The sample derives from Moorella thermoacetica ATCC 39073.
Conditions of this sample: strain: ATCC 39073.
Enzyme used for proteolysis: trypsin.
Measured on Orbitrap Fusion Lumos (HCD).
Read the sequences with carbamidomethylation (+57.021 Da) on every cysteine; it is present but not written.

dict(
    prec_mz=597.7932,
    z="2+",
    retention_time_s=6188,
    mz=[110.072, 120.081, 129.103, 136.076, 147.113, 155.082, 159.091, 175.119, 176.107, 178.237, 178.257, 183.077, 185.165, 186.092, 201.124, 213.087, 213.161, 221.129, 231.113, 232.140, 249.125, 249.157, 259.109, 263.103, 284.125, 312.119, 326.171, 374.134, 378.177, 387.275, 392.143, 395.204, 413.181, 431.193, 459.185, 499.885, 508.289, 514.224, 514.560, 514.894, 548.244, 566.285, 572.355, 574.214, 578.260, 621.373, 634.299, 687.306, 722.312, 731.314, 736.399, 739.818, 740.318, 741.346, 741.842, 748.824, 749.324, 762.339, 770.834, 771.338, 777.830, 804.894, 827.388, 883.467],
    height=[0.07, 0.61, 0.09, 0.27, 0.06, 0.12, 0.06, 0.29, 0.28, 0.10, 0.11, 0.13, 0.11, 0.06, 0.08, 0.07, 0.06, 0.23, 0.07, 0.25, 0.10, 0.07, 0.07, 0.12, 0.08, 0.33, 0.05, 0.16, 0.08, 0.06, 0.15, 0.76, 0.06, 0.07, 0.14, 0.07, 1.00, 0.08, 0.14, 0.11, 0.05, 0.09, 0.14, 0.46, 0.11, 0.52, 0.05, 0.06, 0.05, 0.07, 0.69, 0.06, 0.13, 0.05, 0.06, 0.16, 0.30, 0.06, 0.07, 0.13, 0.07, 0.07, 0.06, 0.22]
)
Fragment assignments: 175.119 = y1 +R | 232.140 = y2 +G | 395.204 = y3 +Y | 508.289 = y4 +I | 621.373 = y5 +I | 736.399 = y6 +D | 883.467 = y7 +F | 183.077 = b2 +[-17.0265]-QA | 312.119 = b3 +E | 459.185 = b4 +F | 574.214 = b5 +D | 687.306 = b6 +I | 378.177 = y3-NH3 | 155.082 = a2 | 284.125 = a3 | 431.193 = a4 | 263.103 = int. FD | 374.134 = int. EFD-H2O | 392.143 = int. EFD | 120.081 = immonium F | 136.076 = immonium Y
Candidate: [-17.0265]-QAEFDIIYGR, high, 99%
Formula: C55H79N13O17
Precursor mass error: +0.1 ppm
Explained intensity: 62%
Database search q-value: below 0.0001
Precursor neutral mass: 1193.572 Da
Order taken from the database: Q1-A2